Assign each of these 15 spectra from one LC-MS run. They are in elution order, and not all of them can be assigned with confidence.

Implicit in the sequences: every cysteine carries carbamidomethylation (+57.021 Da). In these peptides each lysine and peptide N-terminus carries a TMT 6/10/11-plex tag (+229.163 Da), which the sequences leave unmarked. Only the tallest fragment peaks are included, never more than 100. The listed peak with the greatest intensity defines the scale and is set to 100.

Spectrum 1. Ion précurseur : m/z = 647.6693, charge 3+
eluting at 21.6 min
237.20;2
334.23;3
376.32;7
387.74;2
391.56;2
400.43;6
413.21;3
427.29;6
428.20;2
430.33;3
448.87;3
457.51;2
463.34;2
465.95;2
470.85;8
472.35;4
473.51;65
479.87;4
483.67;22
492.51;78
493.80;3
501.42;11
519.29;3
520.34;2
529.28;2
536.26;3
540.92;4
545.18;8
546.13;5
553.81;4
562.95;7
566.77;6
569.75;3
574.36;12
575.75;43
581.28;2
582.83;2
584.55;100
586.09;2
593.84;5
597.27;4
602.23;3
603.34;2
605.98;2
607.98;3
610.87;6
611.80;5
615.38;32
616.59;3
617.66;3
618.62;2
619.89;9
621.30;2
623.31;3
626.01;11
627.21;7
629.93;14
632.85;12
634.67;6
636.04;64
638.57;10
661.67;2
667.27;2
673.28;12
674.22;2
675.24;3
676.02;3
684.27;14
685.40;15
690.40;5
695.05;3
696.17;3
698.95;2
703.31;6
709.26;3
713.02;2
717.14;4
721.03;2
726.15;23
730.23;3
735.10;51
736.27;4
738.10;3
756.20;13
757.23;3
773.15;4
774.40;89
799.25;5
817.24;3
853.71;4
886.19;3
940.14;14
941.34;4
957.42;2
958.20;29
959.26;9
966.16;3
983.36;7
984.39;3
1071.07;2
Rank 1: no reliable match

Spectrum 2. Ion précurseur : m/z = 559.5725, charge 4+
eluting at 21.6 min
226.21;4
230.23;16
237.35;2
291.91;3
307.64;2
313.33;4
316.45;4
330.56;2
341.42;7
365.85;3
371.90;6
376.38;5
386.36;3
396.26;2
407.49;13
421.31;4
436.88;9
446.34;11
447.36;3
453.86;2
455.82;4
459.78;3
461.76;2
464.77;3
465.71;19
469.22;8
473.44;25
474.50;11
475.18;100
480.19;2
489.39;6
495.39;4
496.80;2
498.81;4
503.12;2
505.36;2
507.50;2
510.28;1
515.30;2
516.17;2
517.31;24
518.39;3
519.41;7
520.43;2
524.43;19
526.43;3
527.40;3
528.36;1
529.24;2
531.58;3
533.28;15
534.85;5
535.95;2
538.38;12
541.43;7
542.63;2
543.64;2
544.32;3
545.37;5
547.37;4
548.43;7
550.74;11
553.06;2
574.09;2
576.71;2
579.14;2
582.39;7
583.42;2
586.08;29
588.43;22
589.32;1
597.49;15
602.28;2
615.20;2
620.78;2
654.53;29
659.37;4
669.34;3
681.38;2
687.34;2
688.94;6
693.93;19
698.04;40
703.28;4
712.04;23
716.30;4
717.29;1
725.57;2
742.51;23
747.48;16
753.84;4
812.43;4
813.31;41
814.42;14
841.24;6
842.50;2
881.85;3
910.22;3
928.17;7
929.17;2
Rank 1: TDAPQVSHKPGGEPK
Confidence in the match: 0.99
Assigned peaks:
376.38: y1+
407.49: y6++
436.88: y8+++
446.34: b2+
447.36: b2+ isotope
465.71: y9+++
473.44: y2+
474.50: y2+ isotope
475.18: b9+++
489.39: a3+
517.31: b3+
518.39: b3+ isotope
524.43: b8-H2O++
533.28: b8++
586.08: y7++
588.43: b13+++
597.49: y13+++
654.53: y8++
659.37: y4+
698.04: y9++
712.04: b9++
742.51: b5+
747.48: y10++

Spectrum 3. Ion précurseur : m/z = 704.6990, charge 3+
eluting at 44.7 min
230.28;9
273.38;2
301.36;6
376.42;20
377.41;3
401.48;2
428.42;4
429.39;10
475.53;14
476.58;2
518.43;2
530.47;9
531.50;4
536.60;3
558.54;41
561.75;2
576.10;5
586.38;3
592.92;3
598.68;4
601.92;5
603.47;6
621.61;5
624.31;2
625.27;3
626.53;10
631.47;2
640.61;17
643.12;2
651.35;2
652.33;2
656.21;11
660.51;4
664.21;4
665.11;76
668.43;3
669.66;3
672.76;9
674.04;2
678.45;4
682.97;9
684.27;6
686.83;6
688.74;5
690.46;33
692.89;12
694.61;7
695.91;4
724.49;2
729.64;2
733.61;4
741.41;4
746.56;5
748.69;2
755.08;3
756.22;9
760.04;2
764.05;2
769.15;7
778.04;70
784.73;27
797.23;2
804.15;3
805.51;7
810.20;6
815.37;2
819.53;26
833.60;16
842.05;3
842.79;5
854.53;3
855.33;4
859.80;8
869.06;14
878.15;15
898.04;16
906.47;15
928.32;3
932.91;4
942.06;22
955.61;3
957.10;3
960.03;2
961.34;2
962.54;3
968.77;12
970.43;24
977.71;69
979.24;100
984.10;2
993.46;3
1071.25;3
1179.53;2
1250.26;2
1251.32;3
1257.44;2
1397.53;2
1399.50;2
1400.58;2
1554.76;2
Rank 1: unknown

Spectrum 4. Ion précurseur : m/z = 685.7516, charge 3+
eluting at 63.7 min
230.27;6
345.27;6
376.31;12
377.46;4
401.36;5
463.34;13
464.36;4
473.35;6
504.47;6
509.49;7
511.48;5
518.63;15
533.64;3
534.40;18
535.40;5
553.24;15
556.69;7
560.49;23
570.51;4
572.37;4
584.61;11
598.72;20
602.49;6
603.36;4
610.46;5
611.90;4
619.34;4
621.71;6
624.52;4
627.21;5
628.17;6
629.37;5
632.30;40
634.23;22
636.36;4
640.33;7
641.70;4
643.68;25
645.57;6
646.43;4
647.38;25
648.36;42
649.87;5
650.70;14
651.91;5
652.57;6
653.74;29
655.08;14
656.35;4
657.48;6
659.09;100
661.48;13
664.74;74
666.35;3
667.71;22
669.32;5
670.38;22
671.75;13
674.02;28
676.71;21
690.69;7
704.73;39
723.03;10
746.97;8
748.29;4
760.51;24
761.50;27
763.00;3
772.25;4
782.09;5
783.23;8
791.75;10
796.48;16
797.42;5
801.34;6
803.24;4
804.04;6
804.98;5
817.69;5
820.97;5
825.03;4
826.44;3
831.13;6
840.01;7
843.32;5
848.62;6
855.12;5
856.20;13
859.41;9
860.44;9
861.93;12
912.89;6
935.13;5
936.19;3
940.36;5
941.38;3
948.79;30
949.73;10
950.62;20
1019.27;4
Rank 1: DVKPHCVLLASK at M+1
Confidence in the match: 0.99
Assigned peaks:
345.27: b1+
376.31: y1+
377.46: y1+ isotope
463.34: y2+
464.36: y2+ isotope
518.63: b5++
534.40: y3+
535.40: y3+ isotope
560.49: b11+++
598.72: b6++
647.38: y4+
648.36: b7++
704.73: b8++
760.51: y5+
796.48: b10++
859.41: y6+

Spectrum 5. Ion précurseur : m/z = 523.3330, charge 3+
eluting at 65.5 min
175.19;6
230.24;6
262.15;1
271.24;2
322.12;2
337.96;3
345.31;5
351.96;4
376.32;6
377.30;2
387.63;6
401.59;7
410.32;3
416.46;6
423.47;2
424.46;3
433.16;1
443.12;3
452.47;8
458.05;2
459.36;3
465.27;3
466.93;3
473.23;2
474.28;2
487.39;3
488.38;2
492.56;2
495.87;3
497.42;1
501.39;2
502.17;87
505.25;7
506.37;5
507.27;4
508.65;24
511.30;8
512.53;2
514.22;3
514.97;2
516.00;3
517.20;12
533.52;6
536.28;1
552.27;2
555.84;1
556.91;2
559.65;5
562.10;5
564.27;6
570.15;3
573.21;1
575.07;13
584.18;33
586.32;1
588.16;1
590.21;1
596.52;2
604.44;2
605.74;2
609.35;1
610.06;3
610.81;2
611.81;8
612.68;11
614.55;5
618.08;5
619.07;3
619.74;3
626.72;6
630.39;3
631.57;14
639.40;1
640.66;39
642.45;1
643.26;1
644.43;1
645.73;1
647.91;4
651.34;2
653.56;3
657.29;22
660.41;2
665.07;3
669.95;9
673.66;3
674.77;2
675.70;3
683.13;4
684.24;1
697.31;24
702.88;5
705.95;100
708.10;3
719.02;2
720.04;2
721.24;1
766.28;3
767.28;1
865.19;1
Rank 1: DKVTYTLLR at M+1
Confidence in the match: 0.90
Assigned peaks:
175.19: y1+
345.31: b1+
502.17: y4+
517.20: precursor-H2O+++
575.07: b6-H2O++
584.18: b6++
611.81: y8++
631.57: b7-H2O++
640.66: b7++
697.31: b8++

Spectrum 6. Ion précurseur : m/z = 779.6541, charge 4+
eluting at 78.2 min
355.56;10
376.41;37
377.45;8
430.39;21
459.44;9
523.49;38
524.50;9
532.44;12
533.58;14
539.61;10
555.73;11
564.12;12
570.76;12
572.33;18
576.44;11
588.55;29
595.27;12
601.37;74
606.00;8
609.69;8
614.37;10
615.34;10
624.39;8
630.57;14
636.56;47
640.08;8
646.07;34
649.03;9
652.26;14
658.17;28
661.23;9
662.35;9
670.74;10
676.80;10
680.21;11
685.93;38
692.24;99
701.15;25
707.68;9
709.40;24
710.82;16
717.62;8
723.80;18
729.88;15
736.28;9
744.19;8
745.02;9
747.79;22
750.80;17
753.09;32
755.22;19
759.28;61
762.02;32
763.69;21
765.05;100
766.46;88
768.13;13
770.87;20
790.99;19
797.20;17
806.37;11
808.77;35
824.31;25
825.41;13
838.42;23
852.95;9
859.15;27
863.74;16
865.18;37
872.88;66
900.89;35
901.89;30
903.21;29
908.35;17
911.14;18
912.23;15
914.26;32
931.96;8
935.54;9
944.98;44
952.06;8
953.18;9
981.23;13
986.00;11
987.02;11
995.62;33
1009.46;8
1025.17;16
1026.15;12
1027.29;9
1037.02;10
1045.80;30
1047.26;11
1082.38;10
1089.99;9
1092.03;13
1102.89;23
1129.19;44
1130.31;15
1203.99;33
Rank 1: KIAELEEEQSQGSTTNSDWM(+15.99)K at M+1
Confidence in the match: 0.75
Also possible: KIAELEEEQSQ(+0.98)GSTTNSDWM(+15.99)K, probability 0.15
Deamidation and a 13C precursor both add about 1 Da.
Assigned peaks for the first candidate:
376.41: y1+
377.45: y1+ isotope
523.49: y2+
524.50: y2+ isotope
636.56: b7++
701.15: b8++
709.40: y3+
750.80: y11++
765.05: b9++
808.77: b10++
872.88: b11++
900.89: b4+ or b12++
944.98: b13++
1045.80: b15++
1102.89: b16++
1203.99: b18++

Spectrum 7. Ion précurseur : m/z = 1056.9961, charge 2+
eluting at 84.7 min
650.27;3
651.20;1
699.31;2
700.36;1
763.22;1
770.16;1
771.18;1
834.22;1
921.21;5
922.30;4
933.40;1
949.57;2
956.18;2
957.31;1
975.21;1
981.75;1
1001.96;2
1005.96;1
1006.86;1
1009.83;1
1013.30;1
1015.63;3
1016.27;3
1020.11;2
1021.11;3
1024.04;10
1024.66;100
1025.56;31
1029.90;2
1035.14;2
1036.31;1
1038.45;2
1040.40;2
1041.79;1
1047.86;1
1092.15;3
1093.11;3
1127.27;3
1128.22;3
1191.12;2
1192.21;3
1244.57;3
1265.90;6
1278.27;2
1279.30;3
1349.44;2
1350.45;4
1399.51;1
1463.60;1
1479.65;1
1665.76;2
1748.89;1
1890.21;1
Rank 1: AM(+15.99)WEAWGN(+0.98)PSSPYSAGR
Confidence in the match: 0.45
Also possible: AM(+15.99)WEAWGNPSSPYSAGR at M+1, probability 0.35
Deamidation and a 13C precursor both add about 1 Da.
Assigned peaks for the first candidate:
650.27: y6+
651.20: y6+ isotope
921.21: y9+
1192.21: b8+
1279.30: y12+
1350.45: y13+

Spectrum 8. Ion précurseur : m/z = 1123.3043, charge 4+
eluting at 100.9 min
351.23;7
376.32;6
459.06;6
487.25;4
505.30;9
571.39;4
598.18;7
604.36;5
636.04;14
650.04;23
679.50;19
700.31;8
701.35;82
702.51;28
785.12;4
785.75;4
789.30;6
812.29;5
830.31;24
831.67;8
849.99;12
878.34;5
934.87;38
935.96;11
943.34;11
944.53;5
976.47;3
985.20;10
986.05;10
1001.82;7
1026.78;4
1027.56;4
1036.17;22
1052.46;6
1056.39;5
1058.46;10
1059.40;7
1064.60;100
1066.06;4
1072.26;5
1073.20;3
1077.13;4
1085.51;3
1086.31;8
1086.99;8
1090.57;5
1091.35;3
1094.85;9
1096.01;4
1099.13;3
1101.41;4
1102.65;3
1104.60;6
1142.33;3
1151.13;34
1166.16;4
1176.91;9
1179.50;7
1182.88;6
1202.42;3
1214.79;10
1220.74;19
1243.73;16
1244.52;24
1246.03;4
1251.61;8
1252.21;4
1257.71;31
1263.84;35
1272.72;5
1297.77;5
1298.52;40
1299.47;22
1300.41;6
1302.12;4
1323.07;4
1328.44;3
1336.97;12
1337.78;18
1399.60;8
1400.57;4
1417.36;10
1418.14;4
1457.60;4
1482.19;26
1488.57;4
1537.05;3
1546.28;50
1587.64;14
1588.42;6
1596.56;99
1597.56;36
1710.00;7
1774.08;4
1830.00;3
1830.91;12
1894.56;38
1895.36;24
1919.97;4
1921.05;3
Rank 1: EVTKGPAESPDEGITTTEGEGECEQTPEELEPVEK at M+1
Confidence in the match: 0.95
Also possible: EVTKGPAESPDEGITTTEGEGECEQ(+0.98)TPEELEPVEK, probability 0.05
Deamidation and a 13C precursor both add about 1 Da.
Assigned peaks for the first candidate:
351.23: y4++
376.32: y1+
505.30: y2+
571.39: b7++
604.36: y3+
636.04: b8++
650.04: y9++
679.50: b9++
700.31: y10++
701.35: y4+
702.51: y4+ isotope
812.29: y5-H2O+
830.31: y5+
849.99: b12++
878.34: b13++
934.87: b14++
943.34: y6+
944.53: y6+ isotope
985.20: b15++
1001.82: y15++
1036.17: b16++
1052.46: b6-H2O+
1086.99: b17++
1094.85: y17++
1151.13: b18++
1179.50: b19++
1244.52: b20++
1251.61: y20-H2O++
1272.72: b21++
1298.52: y9+
1299.47: y9+ isotope
1336.97: b22++
1399.60: y10+
1400.57: y10+ isotope
1417.36: b23++
1482.19: b24++
1587.64: b26-NH3++ or b26-H2O++
1596.56: b26++
1894.56: b31++

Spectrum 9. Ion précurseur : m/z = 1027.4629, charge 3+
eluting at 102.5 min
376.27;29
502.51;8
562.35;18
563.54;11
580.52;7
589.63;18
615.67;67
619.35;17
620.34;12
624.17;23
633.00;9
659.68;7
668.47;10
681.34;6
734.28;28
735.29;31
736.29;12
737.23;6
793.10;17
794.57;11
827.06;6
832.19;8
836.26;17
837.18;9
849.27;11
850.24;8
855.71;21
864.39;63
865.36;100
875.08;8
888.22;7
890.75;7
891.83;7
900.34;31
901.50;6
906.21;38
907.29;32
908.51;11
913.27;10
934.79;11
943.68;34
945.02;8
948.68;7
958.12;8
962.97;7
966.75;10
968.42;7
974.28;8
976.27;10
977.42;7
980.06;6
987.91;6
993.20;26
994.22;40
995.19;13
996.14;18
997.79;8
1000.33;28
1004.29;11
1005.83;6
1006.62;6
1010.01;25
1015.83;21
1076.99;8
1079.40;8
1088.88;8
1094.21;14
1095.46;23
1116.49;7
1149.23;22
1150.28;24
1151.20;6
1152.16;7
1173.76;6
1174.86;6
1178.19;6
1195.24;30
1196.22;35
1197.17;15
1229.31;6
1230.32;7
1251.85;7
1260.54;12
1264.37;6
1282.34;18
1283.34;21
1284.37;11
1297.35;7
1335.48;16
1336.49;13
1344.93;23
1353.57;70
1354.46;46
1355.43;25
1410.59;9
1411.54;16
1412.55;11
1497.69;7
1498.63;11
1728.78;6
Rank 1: YNLDEETTSAGSGDDFDQGDN(+0.98)GWK
Confidence in the match: 0.98
Assigned peaks:
376.27: y1+
562.35: y2+
619.35: y3+
734.28: y4+
735.29: b4+
736.29: b4+ isotope
836.26: y13++ or a5+
849.27: y5+
864.39: b5+ or y14++
890.75: y15-H2O++
900.34: y15++
906.21: y6+
943.68: y16++
966.75: b16++
976.27: b6-NH3+
977.42: b6-NH3+ isotope
993.20: b6+
994.22: y17++
1094.21: b7+
1116.49: b19++
1149.23: y8+
1195.24: b8+
1282.34: b9+
1335.48: b10-H2O+ or y23-H2O++
1344.93: y23++
1353.57: b10+
1354.46: b10+ isotope
1410.59: b11+
1411.54: y10+
1412.55: y10+ isotope
1497.69: b12+

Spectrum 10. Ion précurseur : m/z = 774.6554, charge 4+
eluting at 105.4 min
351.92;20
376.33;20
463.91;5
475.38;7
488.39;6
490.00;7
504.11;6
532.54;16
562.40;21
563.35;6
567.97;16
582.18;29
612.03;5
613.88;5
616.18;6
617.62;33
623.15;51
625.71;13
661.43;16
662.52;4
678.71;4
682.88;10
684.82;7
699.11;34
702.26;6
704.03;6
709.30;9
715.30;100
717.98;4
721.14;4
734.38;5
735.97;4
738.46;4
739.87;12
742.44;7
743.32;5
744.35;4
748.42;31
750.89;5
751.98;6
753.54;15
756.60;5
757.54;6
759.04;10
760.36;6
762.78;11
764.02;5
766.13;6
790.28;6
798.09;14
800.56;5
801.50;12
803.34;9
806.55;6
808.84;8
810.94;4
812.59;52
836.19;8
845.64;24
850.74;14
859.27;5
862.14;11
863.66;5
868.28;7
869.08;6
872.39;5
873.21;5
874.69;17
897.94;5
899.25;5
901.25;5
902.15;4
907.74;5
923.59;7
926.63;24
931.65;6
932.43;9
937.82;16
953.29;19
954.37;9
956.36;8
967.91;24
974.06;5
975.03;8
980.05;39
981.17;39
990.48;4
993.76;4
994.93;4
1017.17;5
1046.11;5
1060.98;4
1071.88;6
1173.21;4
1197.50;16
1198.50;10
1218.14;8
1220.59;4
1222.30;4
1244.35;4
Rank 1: KDGSCGVAYVVQEPGDYEVSVK, carrying a sodium ion in place of a proton (+21.982 Da) at an undetermined site
Confidence in the match: 0.90
Assigned peaks:
351.92: b2++
376.33: y1+
475.38: y2+
532.54: b6++
562.40: y3+
563.35: y3+ isotope
582.18: b7++
617.62: b8++
623.15: y9++
661.43: y4+
662.52: y4+ isotope
699.11: b9++
748.42: b10++
798.09: b11++
812.59: y5+
850.74: y13++
862.14: b12++
926.63: b13++
932.43: y14++
967.91: y15++
975.03: b14++
1017.17: y16++
1197.50: y20++
1218.14: b18++

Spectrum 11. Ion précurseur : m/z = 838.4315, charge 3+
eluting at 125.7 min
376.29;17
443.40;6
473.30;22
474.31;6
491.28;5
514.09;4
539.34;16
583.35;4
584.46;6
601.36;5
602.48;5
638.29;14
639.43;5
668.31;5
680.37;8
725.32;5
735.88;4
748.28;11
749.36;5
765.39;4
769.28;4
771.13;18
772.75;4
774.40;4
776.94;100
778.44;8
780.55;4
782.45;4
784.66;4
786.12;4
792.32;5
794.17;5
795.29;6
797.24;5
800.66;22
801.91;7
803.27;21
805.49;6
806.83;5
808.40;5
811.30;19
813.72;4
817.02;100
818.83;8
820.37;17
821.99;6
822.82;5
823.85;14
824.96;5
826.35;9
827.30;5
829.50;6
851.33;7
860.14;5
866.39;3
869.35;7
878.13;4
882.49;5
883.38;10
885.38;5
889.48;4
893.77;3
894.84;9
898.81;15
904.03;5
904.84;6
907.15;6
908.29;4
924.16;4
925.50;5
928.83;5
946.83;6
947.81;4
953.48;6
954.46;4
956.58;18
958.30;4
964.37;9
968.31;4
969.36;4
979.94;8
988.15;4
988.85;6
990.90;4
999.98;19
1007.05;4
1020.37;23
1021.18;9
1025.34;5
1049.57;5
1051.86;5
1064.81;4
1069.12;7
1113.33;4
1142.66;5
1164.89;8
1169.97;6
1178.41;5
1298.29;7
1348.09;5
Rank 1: SM(+15.99)GGTLDLYSIDEHFQPK at M+1
Confidence in the match: 0.99
Assigned peaks:
376.29: y1+
473.30: y2+
474.31: y2+ isotope
601.36: y3+
748.28: y4+
749.36: y4+ isotope
792.32: b6+
803.27: y11++
883.38: b14++
885.38: y5+
956.58: b15++
1020.37: b8+ or b16++

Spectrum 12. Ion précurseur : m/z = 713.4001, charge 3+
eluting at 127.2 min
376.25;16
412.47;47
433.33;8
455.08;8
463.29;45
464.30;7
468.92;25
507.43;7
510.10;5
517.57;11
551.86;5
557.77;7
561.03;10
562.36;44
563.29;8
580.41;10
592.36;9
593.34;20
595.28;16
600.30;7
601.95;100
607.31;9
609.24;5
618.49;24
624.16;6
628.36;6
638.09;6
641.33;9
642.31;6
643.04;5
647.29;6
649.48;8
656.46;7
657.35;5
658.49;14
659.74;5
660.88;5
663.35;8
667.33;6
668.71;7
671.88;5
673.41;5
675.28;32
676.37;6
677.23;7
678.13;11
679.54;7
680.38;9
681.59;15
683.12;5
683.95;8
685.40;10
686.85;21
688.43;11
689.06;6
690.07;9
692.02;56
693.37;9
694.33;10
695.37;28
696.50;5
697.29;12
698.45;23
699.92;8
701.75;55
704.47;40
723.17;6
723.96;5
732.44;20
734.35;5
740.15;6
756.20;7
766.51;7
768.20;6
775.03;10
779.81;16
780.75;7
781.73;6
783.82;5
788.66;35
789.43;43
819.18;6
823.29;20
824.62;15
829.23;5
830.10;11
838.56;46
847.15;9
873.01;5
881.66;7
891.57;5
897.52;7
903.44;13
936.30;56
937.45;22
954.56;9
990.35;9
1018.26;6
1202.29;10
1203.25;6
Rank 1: DIHLDLPSN(+0.98)NNLVSK
Confidence in the match: 0.90
Also possible: DIHLDLPSNN(+0.98)NLVSK, probability 0.05
Same sequence; the site is what is uncertain.
Assigned peaks for the first candidate:
376.25: y1+
412.47: b5++
463.29: y2+
464.30: y2+ isotope
468.92: b6++
517.57: b7++
561.03: b8++ or y13+++
562.36: y3+
563.29: y3+ isotope
595.28: b3+
601.95: y9++
618.49: b9++
649.48: y10-H2O++
658.49: y10++
675.28: b10++ or y4+
680.38: a4+
732.44: b11++
779.81: b12-H2O++
788.66: b12++
789.43: y5+
823.29: b5+
838.56: b13++
897.52: y14++
903.44: y6+

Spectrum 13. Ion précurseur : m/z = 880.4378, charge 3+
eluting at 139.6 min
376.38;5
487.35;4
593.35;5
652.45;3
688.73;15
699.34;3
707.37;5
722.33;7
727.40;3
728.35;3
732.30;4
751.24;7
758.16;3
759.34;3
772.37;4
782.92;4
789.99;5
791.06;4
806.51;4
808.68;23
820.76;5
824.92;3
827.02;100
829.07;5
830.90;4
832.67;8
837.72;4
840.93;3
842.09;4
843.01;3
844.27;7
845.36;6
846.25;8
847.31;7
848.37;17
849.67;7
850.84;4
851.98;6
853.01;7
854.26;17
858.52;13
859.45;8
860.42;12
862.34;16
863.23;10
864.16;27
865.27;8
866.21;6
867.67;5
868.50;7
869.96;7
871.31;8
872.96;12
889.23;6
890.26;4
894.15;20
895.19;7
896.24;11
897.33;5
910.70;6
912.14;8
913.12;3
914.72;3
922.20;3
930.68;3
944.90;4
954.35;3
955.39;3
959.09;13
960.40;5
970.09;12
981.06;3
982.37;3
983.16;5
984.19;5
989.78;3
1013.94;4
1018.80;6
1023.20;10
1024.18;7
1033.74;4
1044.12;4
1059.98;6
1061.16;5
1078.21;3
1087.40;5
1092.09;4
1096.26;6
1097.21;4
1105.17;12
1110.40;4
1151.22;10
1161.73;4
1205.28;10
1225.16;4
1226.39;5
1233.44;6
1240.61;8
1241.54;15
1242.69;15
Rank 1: SIYEGDESFRELSPVSFQYR at M+1
Confidence in the match: 0.99
Assigned peaks:
722.33: b4+
808.68: y13++
872.96: y14++
894.15: b6+
895.19: b6+ isotope
896.24: y7+
897.33: y7+ isotope
959.09: y16++
970.09: b15++
1023.20: b7+ or y17++
1105.17: y18++
1110.40: b8+
1151.22: b18++

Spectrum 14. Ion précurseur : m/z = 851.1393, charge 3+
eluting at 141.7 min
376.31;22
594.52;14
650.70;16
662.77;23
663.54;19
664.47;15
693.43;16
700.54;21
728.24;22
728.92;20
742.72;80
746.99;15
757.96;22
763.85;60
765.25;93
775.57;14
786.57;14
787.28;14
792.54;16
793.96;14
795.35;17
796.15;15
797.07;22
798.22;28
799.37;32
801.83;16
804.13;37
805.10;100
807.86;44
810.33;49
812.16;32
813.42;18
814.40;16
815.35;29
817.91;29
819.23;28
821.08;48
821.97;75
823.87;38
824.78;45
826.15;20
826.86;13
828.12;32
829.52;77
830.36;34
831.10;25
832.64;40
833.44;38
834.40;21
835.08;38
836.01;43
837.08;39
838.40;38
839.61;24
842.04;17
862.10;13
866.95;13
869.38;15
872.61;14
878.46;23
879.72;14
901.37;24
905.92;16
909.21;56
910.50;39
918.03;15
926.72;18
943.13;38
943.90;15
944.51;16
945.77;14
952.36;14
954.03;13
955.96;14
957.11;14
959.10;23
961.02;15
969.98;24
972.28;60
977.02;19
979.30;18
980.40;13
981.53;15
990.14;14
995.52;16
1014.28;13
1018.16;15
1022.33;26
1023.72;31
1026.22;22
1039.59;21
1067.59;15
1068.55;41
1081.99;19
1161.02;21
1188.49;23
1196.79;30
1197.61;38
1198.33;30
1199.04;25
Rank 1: WGPEEDKVELPPAELVQR at M+1
Confidence in the match: 0.99
Assigned peaks:
700.54: b8++
765.25: b9++
862.10: y13++
926.72: y14++
954.03: b13++
1039.59: y16++
1068.55: y17++

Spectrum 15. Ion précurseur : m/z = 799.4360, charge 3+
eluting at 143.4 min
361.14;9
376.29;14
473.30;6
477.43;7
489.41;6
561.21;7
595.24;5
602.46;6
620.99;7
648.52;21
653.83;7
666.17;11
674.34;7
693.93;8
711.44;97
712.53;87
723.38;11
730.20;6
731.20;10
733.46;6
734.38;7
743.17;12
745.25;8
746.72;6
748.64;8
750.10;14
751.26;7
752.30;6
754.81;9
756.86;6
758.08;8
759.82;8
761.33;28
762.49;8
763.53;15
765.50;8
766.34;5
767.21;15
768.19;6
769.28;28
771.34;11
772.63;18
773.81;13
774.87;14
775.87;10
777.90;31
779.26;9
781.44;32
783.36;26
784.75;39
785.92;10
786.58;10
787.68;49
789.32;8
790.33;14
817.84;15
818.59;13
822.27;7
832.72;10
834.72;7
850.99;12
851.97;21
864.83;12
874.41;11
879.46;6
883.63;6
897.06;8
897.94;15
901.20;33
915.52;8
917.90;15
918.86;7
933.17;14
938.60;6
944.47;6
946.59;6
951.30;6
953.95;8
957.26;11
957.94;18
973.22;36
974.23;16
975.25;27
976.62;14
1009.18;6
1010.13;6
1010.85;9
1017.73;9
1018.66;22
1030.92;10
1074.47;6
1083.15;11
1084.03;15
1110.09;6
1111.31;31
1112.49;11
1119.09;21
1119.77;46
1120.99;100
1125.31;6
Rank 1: MSLSLPDKNEQVLFCR at M+1
Confidence in the match: 0.99
Assigned peaks:
361.14: b1+
561.21: b3+
595.24: y4+
666.17: b8++
761.33: b5+
762.49: b5+ isotope
769.28: y10++
787.68: b10++
817.84: y11++
822.27: y6+
874.41: y12++
901.20: b12++
917.90: y13++
951.30: y7+
973.22: b7+
974.23: b7+ isotope
1030.92: b14++
1111.31: b15++

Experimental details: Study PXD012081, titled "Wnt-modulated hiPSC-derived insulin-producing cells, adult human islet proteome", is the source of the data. The sample analysed here came from Homo sapiens. Recorded for this sample: run type: fraction series; material: hiPSC-derived pancreatic endocrine cells and adult pancreatic islets (mixed in TMT pool); extract: basic pH reversed-phase peptide fraction. Proteins were cut into peptides with trypsin. Spectra were acquired by CID fragmentation; the instrument was Orbitrap Fusion. Fragment masses are of low resolution, good to about 0.5 m/z.